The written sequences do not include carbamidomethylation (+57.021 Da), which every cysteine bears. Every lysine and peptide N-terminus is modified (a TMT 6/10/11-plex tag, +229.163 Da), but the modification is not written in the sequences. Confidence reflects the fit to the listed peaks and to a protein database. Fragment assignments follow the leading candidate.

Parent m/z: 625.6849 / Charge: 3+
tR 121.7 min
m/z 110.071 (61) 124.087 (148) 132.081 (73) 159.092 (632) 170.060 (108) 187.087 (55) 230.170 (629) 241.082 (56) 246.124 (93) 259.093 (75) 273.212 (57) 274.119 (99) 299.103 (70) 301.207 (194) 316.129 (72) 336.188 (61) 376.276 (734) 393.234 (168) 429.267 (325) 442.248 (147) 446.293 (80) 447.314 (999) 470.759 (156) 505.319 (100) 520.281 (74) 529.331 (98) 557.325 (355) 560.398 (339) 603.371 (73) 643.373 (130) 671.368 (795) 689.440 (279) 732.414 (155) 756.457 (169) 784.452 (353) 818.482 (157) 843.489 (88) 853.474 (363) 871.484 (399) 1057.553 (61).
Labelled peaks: {"159.092": "W immonium", "230.170": "whole tag", "241.082": "int EE-H2O", "246.124": "int SW-CO", "259.093": "int EE", "273.212": "a1", "274.119": "int SW", "301.207": "b1", "316.129": "int WE", "376.276": "y1", "429.267": "b2", "447.314": "y2", "529.331": "a3", "557.325": "b3", "560.398": "y3", "643.373": "a4", "671.368": "b4", "689.440": "y4", "756.457": "a5", "784.452": "b5", "818.482": "y5", "843.489": "a6", "853.474": "b6-H2O", "871.484": "b6"}
Peptide: AQQNLSWEEIAK [high, 99%]
Modifications: only the fixed ones
Elemental formula: C78[13C]8H137N19[15N]2O25
Precursor mass error: +1.3 ppm
Share of listed intensity explained: 82%
Protein: 2-methoxy-6-polyprenyl-1,4-benzoquinol methylase, mitochondrial (COQ5, F1RJK0)
Position in protein: 168-179
Order not fixed by the main ion series: none

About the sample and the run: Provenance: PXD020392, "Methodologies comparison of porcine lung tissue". Sample species: Sus scrofa domesticus. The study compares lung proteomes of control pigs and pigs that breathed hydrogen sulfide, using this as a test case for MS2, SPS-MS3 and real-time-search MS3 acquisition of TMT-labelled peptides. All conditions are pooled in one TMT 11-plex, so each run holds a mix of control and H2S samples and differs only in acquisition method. Sample conditions: material: lung tissue; tmt mix: control and hydrogen sulfide inhalation lung samples; fraction: fraction 4. For digestion, trypsin was used. Measured on Orbitrap Fusion Lumos (HCD).